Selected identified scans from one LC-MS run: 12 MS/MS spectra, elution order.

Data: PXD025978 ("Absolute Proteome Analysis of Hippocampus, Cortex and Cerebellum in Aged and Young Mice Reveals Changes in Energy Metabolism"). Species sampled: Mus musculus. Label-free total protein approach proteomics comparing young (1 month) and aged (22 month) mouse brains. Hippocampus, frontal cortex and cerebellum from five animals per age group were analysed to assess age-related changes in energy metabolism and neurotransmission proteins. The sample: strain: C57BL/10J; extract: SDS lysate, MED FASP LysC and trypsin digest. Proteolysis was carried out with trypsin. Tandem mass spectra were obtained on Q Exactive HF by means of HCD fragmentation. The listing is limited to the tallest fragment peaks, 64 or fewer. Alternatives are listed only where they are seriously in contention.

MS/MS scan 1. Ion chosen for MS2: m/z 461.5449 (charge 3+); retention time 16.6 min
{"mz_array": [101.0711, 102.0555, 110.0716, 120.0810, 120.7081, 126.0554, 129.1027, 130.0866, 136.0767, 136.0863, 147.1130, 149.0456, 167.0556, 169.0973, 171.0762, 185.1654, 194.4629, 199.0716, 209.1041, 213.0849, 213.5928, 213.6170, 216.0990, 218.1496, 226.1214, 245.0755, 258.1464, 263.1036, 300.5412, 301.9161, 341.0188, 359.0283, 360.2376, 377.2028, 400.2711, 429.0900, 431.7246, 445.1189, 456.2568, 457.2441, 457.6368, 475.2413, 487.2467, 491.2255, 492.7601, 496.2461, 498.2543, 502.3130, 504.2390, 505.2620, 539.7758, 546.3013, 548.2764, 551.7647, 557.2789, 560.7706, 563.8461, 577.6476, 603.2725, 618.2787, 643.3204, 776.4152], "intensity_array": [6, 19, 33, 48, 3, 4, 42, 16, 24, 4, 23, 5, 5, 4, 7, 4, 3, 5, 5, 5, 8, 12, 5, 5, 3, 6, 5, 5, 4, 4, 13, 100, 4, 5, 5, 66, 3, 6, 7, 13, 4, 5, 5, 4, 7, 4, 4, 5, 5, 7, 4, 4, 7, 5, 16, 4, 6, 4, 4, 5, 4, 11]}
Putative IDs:
1. FDEETTNGEGRK [99%]
Modified residues: none
Formula: C56H87N17O24
Precursor error: +1.4 ppm
Cleavages seen: 7 of 11
Stretches of unproven order: T5-N7, G8-E9, G10-R11
Labelled peaks: imm F at 120.0810; y1-H2O at 129.1027; y1 at 147.1130; imm E at 102.0555; y1-NH3 at 130.0866; y11²⁺ at 618.2787; b2 at 263.1036; y10-H2O²⁺ at 551.7647; y10²⁺ at 560.7706; y5 at 546.3013; y3 at 360.2376; y9²⁺ at 496.2461; y6-NH3 at 643.3204; y8²⁺ at 431.7246

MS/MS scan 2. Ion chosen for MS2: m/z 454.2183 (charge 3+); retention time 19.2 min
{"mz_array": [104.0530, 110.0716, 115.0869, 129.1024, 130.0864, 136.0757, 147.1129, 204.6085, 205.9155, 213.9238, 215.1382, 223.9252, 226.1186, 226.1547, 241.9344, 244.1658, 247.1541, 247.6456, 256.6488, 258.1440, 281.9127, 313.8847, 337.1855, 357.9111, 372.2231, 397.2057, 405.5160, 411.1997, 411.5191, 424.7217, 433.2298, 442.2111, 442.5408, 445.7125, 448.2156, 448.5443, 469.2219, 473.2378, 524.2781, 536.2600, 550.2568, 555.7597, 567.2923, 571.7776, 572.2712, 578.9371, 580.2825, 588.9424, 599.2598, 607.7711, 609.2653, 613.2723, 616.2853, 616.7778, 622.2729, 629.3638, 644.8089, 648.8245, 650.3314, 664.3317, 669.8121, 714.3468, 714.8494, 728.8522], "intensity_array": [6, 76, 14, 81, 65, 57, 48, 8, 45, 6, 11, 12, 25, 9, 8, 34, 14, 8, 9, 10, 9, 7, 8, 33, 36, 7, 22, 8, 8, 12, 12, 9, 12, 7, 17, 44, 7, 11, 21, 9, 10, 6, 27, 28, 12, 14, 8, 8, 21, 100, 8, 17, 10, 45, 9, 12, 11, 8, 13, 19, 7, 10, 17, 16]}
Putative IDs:
1. HRNLGMRMCDK [90%]
Modified residues: none
Formula: C53H93N21O15S3
Precursor error: +0.6 ppm
Cleavages seen: 4 of 10
Stretches of unproven order: H1-N3, L4-R7, M8-C9
Labelled peaks: b10²⁺ at 607.7711; y1-H2O at 129.1024; imm H at 110.0716; y1-NH3 at 130.0864; y1 at 147.1129; precursor-NH3³⁺ at 448.5443; b10-NH3²⁺ at 599.2598; precursor-H2O³⁺ at 448.2156; b7-NH3²⁺ at 424.7217; b7²⁺ at 433.2298; b9²⁺ at 550.2568; b3²⁺ at 204.6085; imm M at 104.0530

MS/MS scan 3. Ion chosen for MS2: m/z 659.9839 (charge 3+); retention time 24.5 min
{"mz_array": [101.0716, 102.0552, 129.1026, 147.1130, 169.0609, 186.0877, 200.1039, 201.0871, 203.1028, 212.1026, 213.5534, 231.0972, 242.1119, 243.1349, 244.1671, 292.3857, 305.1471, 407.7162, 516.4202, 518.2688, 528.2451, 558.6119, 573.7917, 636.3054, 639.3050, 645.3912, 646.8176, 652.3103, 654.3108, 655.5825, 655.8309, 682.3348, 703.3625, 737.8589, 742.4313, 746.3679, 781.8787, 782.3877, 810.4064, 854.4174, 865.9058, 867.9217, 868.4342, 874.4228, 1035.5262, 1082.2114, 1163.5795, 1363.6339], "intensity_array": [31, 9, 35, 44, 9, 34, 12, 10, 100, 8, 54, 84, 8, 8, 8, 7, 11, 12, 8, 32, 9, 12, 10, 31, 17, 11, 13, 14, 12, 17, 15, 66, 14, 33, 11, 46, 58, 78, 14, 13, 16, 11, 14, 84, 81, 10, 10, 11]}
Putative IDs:
1. TEGQAQAEQPSCSRSATVK [90%]
Modified residues: none
Formula: C78H132N26O32S
Precursor error: +3.9 ppm
Cleavages seen: 8 of 18
Stretches of unproven order: T1-E2, G3-Q4, P10-V18
Labelled peaks: a2 at 203.1028; y17²⁺ at 874.4228; b2 at 231.0972; y10 at 1035.5262; y13²⁺ at 682.3348; y15²⁺ at 781.8787; y14²⁺ at 746.3679; y1 at 147.1130; y1-H2O at 129.1026; internal-GQ at 186.0877; y14-NH3²⁺ at 737.8589; y10²⁺ at 518.2688; imm Q at 101.0716; y17-NH3²⁺ at 865.9058; y12²⁺ at 646.8176; precursor-NH3³⁺ at 654.3108; internal-QA at 200.1039; y11 at 1163.5795; internal-AE at 201.0871; imm E at 102.0552

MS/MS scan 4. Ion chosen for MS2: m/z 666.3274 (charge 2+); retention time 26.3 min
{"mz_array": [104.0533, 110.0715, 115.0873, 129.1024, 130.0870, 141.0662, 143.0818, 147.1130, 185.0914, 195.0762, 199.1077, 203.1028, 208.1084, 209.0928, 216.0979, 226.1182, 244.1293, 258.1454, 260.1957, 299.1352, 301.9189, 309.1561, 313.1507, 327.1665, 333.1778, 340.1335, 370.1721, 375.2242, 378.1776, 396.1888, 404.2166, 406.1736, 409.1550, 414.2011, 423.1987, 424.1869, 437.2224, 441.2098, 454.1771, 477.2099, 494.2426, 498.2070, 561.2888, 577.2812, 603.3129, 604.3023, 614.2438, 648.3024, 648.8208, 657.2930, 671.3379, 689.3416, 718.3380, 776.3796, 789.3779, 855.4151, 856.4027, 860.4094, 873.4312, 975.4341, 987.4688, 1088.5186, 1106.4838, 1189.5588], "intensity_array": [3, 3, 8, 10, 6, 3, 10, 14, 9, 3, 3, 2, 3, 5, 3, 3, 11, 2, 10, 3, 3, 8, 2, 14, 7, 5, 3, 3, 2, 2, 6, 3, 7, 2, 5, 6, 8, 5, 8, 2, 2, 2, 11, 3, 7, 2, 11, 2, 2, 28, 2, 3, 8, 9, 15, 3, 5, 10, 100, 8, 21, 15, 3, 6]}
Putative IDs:
1. AATTNPSQGEDLK [99%]
Modified residues: none
Formula: C54H90N16O23
Precursor error: +2.8 ppm
Cleavages seen: 10 of 12
Stretches of unproven order: G9-E10
Labelled peaks: y8 at 873.4312; y9 at 987.4688; y10 at 1088.5186; b4-H2O at 327.1665; y1 at 147.1130; internal-PSQGED at 614.2438; b3 at 244.1293; y5 at 561.2888; b2 at 143.0818; y1-H2O at 129.1024; y2 at 260.1957; y7 at 776.3796; internal-PS at 185.0914; a2 at 115.0873; y8²⁺ at 437.2224; y11 at 1189.5588; y1-NH3 at 130.0870; y8-NH3 at 856.4027; b5-H2O at 441.2098; y3 at 375.2242; b3-H2O at 226.1182; internal-PSQG at 370.1721; internal-NPS at 299.1352; y6 at 689.3416; y8-H2O at 855.4151; internal-TN at 216.0979; internal-TT at 203.1028; internal-TTNP at 414.2011; internal-TNP at 313.1507; y9²⁺ at 494.2426; y6-H2O at 671.3379
Another precursor seems to contribute: QPMNAADGAAAGEK (2+), giving y3 at 333.1778; y4 at 404.2166; y7 at 603.3129; y8 at 718.3380; y9 at 789.3779; y10 at 860.4094

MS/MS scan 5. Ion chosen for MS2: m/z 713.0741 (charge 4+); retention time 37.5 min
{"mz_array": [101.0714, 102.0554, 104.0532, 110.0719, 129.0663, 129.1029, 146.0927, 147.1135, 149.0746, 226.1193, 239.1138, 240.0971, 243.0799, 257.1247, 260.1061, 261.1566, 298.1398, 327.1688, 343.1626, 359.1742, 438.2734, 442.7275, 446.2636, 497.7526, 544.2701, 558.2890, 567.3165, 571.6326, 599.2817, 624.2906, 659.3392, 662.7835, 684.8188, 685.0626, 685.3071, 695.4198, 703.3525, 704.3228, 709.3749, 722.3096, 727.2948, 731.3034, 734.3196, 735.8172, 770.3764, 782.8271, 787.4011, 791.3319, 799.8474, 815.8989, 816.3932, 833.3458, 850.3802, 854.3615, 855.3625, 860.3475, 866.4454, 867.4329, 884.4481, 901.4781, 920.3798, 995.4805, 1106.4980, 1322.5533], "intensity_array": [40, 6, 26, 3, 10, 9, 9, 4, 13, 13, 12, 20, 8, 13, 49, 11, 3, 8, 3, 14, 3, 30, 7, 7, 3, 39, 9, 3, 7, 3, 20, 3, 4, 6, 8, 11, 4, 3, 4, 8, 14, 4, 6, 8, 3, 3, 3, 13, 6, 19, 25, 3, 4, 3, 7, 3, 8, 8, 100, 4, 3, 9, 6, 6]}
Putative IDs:
1. MQVDQEEPHTEEQQQQPQTPAENK [99%]
Modified residues: none
Formula: C116H181N35O47S
Precursor error: +3.6 ppm
Cleavages seen: 14 of 23
Stretches of unproven order: M1-Q2, D4-E6, P8-E11, P20-E22
Labelled peaks: y8 at 884.4481; b2 at 260.1061; imm Q at 101.0714; y5 at 558.2890; y8²⁺ at 442.7275; imm M at 104.0532; y6 at 659.3392; b3 at 359.1742; b12²⁺ at 727.2948; b13²⁺ at 791.3319; internal-QQ at 257.1247; internal-QP at 226.1193; internal-HT at 239.1138; y2 at 261.1566; y1-H2O at 129.1029; y17²⁺ at 995.4805; y8-H2O at 866.4454; b2-NH3 at 243.0799; y8-NH3 at 867.4329; internal-PQT at 327.1688; internal-PHTEEQ at 722.3096; b14²⁺ at 855.3625; y9-H2O²⁺ at 497.7526; imm E at 102.0554; y1 at 147.1135; b6 at 731.3034; imm H at 110.0719; y7-NH3 at 770.3764; internal-PAE at 298.1398; y7 at 787.4011; b7 at 860.3475; b13-NH3²⁺ at 782.8271; internal-QVD at 343.1626; b11²⁺ at 662.7835

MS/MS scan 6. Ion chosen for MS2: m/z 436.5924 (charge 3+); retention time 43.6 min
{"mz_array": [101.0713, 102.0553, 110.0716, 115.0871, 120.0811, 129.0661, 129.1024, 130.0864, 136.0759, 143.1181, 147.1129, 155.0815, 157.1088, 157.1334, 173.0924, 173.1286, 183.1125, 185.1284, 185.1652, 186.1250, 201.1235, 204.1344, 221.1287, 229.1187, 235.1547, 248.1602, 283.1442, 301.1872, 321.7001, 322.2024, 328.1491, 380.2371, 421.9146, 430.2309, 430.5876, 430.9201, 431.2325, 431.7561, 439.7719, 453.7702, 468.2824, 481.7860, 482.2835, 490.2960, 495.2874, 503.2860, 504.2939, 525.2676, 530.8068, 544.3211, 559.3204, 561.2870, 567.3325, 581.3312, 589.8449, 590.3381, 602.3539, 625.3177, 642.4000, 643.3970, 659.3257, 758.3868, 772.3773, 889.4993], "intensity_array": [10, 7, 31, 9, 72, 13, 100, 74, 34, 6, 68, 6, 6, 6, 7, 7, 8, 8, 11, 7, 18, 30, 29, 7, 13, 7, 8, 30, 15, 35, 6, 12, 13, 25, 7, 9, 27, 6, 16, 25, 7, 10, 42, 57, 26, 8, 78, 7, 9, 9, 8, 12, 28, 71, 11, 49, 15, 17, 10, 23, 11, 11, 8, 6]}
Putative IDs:
1. RFVRVTFTPGK [99%]
Modified residues: none
Formula: C61H98N18O14
Precursor error: +3.3 ppm
Cleavages seen: 5 of 10
Stretches of unproven order: R1-T6
Labelled peaks: y1-H2O at 129.1024; b8²⁺ at 504.2939; y1-NH3 at 130.0864; imm F at 120.0811; b10²⁺ at 581.3312; y1 at 147.1129; y3 at 301.1872; y2 at 204.1344; y10-H2O²⁺ at 567.3325; b8-H2O²⁺ at 495.2874; b7²⁺ at 453.7702; b6²⁺ at 380.2371; precursor-NH3³⁺ at 430.9201; y2-H2O at 186.1250; precursor-H2O³⁺ at 430.5876; b7-NH3 at 889.4993

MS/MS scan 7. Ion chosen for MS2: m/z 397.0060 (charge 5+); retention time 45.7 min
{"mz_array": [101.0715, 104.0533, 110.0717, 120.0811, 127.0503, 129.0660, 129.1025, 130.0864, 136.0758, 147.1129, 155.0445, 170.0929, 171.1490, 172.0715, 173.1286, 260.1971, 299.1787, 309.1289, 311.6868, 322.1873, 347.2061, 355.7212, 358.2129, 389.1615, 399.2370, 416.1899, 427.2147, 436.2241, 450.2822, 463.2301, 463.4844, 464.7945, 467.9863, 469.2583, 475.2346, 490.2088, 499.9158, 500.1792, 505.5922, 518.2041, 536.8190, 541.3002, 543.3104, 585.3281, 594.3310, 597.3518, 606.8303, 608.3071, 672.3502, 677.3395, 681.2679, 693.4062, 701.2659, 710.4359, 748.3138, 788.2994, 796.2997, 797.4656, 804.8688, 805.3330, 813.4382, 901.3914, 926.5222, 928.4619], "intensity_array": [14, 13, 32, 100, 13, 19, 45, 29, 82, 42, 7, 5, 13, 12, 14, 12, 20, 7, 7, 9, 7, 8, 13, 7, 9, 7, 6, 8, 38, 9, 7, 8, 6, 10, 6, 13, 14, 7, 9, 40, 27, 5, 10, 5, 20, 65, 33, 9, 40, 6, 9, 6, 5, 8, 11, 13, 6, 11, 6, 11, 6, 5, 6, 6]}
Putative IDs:
1. IERCEYDGSHRYVILK [90%]
Modified residues: none
Formula: C87H137N25O26S
Precursor error: +2.5 ppm
Cleavages seen: 7 of 15
Stretches of unproven order: I1-R3, C4-Y6, G8-S9, H10-V13
Labelled peaks: imm Y at 136.0758; y1-H2O at 129.1025; y1 at 147.1129; internal-ERCE at 518.2041; imm H at 110.0717; y1-NH3 at 130.0864; y9²⁺ at 536.8190; y10²⁺ at 594.3310; y9³⁺ at 358.2129; y2 at 260.1971; b3 at 399.2370; y7²⁺ at 464.7945; b6-NH3²⁺ at 389.1615; b13²⁺ at 804.8688; y10-H2O²⁺ at 585.3281

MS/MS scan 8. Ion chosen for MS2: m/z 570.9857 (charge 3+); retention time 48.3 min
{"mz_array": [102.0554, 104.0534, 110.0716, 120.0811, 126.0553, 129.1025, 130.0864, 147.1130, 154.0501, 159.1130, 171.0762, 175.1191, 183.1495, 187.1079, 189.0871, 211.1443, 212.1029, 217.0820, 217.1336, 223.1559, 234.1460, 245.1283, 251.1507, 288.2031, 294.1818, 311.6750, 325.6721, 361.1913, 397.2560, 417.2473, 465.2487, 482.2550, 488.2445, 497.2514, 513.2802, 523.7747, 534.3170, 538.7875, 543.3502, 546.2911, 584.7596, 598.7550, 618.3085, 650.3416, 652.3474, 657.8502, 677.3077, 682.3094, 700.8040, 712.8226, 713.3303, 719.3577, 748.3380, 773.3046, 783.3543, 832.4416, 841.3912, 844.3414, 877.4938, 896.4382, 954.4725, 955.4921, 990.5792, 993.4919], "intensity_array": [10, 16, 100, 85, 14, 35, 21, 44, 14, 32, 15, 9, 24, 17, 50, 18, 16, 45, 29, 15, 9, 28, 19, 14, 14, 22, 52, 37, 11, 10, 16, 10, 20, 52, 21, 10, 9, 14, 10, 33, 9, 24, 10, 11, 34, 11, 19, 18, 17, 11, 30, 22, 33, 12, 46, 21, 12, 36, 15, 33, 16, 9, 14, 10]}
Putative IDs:
1. DRIQHALETIHHLK [99%]
Modified residues: none
Formula: C75H123N25O21
Precursor error: +1.6 ppm
Cleavages seen: 8 of 13
Stretches of unproven order: D1-Q4, T9-I10, H12-L13
Labelled peaks: imm H at 110.0716; b5²⁺ at 325.6721; y1 at 147.1130; b6²⁺ at 361.1913; y1-H2O at 129.1025; b4 at 513.2802; y1-NH3 at 130.0864; y7 at 877.4938; y8 at 990.5792; b5 at 650.3416; b11²⁺ at 657.8502; y3 at 397.2560; b8²⁺ at 482.2550; b9-H2O²⁺ at 523.7747; imm E at 102.0554; y4 at 534.3170

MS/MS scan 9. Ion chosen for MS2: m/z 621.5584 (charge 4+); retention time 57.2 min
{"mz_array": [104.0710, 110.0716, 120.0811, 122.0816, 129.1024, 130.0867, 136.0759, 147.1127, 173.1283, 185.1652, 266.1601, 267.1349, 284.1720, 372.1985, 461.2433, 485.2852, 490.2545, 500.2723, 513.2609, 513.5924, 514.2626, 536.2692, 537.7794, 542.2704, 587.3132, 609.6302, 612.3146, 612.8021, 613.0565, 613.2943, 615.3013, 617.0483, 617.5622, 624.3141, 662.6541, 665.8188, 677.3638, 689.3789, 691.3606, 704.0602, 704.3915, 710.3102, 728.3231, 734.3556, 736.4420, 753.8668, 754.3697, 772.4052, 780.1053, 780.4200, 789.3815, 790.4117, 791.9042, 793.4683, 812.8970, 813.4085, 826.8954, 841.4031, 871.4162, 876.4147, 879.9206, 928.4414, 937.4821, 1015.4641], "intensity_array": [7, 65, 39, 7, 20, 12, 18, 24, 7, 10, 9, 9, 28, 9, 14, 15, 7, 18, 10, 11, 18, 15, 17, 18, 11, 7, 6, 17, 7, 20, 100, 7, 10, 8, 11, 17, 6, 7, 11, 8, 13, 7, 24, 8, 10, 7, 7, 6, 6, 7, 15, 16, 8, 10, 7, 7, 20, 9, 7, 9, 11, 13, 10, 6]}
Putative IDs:
1. RNTLFGTFHVAHSSSLDDVDHK [99%]
Modified residues: none
Formula: C108H163N33O35
Precursor error: +2.2 ppm
Cleavages seen: 16 of 21
Stretches of unproven order: R1-T3, F5-G6, A11-H12, V19-D20
Labelled peaks: imm H at 110.0716; imm F at 120.0811; y2 at 284.1720; y6 at 728.3231; y1 at 147.1127; y5 at 613.2943; y1-H2O at 129.1024; b9²⁺ at 537.7794; b7 at 790.4117; b4 at 485.2852; b12³⁺ at 461.2433; y8 at 928.4414; y1-NH3 at 130.0867; b10²⁺ at 587.3132; b12²⁺ at 691.3606; b18³⁺ at 662.6541; b8 at 937.4821; y2-H2O at 266.1601; y7 at 841.4031; b3 at 372.1985; b17³⁺ at 624.3141; precursor-H2O⁴⁺ at 617.0483; b15-H2O²⁺ at 812.8970; b6 at 689.3789; b13³⁺ at 490.2545; y6-H2O at 710.3102; y9 at 1015.4641; b7-H2O at 772.4052

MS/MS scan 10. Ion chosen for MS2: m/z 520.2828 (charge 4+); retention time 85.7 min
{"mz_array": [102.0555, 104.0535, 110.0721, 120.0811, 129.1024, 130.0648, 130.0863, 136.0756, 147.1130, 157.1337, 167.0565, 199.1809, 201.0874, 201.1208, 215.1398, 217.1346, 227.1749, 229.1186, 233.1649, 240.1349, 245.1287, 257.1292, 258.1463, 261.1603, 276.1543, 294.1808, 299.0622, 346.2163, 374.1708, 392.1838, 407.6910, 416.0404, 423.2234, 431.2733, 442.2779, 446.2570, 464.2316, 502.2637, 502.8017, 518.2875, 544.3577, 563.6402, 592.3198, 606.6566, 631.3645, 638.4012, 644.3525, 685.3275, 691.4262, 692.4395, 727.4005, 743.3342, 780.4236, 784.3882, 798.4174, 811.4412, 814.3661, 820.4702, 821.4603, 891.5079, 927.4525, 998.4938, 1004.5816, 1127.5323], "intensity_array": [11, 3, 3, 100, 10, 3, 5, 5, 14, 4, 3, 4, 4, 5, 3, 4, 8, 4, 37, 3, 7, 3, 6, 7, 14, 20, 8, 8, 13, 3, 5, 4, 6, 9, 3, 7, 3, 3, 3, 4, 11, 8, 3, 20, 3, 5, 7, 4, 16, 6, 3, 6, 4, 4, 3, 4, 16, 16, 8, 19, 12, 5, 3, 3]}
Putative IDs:
1. FLEARQEEALAEFLQRK [99%]
Modified residues: none
Formula: C93H148N26O28
Precursor error: +3.1 ppm
Cleavages seen: 10 of 16
Stretches of unproven order: A4-A9, Q15-R16
Labelled peaks: imm F at 120.0811; a2 at 233.1649; y15³⁺ at 606.6566; y7 at 891.5079; y5 at 691.4262; y6 at 820.4702; y1 at 147.1130; y4 at 544.3577; imm E at 102.0555; y1-H2O at 129.1024; y3 at 431.2733; y5²⁺ at 346.2163; y14³⁺ at 563.6402; y16³⁺ at 644.3525; y7²⁺ at 446.2570; b2 at 261.1603; y1-NH3 at 130.0863; internal-EA at 201.0874; y8²⁺ at 502.8017; y8 at 1004.5816

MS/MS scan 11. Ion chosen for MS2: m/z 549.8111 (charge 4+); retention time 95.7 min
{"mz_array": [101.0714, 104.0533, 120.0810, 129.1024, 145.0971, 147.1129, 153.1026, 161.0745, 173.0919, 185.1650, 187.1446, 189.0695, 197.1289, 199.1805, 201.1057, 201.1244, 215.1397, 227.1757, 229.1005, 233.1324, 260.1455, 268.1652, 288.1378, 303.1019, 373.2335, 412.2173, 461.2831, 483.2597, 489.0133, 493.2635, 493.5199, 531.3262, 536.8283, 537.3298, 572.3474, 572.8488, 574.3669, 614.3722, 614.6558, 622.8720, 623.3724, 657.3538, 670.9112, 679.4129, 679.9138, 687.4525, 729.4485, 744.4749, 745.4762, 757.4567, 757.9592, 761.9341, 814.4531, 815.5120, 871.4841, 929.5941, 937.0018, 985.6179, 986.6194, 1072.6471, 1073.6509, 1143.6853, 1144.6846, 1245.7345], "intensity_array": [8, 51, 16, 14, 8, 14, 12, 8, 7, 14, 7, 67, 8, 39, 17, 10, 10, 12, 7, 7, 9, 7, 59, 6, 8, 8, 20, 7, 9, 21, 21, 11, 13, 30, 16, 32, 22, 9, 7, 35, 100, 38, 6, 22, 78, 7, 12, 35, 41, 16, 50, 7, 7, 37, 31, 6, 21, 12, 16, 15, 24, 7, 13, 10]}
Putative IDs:
1. LLPMNDQIRELQTIIRDK [90%]
Modified residues: none
Formula: C95H166N28O29S
Precursor error: +2.6 ppm
Cleavages seen: 7 of 17
Stretches of unproven order: D6-Q12, T13-I14, I15-D17
Labelled peaks: imm M at 104.0533; a2 at 199.1805; y16³⁺ at 657.3538; y14²⁺ at 871.4841; y15²⁺ at 937.0018; y1-H2O at 129.1024; y1 at 147.1129; b2 at 227.1757; y4 at 531.3262; y6²⁺ at 373.2335; imm Q at 101.0714; y13²⁺ at 814.4531
Another precursor seems to contribute: MGVITASGLAGLLSARK (3+), giving b2 at 189.0695; b3 at 288.1378; y4 at 461.2831; y5 at 574.3669; y6 at 687.4525; y7 at 744.4749; y8 at 815.5120; y10 at 985.6179; y11 at 1072.6471; y12 at 1143.6853

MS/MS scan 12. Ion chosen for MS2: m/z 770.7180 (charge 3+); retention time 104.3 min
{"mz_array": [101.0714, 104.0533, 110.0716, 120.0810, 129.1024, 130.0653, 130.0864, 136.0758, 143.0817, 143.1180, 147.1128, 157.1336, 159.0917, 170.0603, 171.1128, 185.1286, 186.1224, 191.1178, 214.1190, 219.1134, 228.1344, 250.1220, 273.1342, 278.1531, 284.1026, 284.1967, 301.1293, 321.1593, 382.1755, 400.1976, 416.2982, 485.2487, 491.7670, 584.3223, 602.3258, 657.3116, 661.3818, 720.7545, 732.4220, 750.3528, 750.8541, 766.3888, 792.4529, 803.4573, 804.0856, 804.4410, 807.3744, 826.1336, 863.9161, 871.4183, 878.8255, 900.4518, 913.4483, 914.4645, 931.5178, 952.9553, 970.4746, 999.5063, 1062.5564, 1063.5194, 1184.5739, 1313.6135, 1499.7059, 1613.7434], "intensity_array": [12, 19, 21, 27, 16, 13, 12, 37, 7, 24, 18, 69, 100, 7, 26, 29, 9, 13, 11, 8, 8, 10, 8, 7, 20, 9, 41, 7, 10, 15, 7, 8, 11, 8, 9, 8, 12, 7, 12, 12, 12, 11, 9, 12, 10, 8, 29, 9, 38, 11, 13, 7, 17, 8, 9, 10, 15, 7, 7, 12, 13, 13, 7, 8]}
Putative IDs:
1. AIWNVINWENVTERYTACK [99%]
Modified residues: none
Formula: C104H156N28O30S
Precursor error: +2.5 ppm
Cleavages seen: 11 of 18
Stretches of unproven order: A1-I2, N10-T16
Labelled peaks: imm W at 159.0917; a2 at 157.1336; internal-WN at 301.1293; y14²⁺ at 863.9161; imm Y at 136.0758; y13²⁺ at 807.3744; b2 at 185.1286; y1 at 147.1128; y15²⁺ at 913.4483; y1-H2O at 129.1024; y16²⁺ at 970.4746; internal-WNV at 400.1976; y11 at 1313.6135; y10 at 1184.5739; y17²⁺ at 1063.5194; y12²⁺ iso1 at 750.8541; y1-NH3 at 130.0864; y12²⁺ at 750.3528; internal-NV at 214.1190; y2 at 250.1220; internal-NV-CO at 186.1224; b4 at 485.2487; y13 at 1613.7434; y11²⁺ at 657.3116; internal-IN at 228.1344; b5 at 584.3223; internal-WN-CO at 273.1342; y3 at 321.1593; y12 at 1499.7059